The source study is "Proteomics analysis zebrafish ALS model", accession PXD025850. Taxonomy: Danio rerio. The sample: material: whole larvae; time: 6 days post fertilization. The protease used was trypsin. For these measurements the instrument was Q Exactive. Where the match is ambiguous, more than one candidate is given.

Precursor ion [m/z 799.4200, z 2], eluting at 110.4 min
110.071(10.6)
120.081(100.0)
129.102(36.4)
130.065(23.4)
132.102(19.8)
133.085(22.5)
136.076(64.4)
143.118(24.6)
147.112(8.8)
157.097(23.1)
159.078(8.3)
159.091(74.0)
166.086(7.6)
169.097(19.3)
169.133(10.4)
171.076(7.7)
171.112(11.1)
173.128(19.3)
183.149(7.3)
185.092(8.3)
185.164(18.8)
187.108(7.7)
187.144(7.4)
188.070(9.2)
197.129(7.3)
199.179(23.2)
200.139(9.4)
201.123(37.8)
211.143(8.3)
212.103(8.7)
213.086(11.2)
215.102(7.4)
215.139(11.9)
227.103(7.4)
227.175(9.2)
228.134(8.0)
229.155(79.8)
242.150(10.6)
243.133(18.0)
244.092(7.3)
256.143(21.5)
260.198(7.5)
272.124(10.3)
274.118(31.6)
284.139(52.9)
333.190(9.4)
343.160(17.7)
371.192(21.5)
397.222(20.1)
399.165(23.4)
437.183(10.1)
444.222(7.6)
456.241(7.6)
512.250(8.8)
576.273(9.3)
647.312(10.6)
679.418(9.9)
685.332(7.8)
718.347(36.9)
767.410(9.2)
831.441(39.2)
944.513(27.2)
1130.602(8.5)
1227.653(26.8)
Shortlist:
1. VGVDPWIIAADQWK (0.99)
PTMs: none; Calculated mass: 1596.8300 Da; Bond coverage: 10 of 13; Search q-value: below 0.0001; Protein match: Xaa-Pro aminopeptidase 1 (xpnpep1, A0A286Y8E9); Residues: 122-135; Species: Danio rerio
Matched peaks:
129.102	a2
147.112	y1
157.097	b2
159.091	imm(W)
272.124	internal-GVD
333.190	y2
371.192	b4
397.222	internal-PWI
399.165	internal-DPW
444.222	y3-NH3
512.250	internal-DPWI
576.273	y4
647.312	y5
718.347	y6
767.410	b7
831.441	y7
944.513	y8
1130.602	y9
1227.653	y10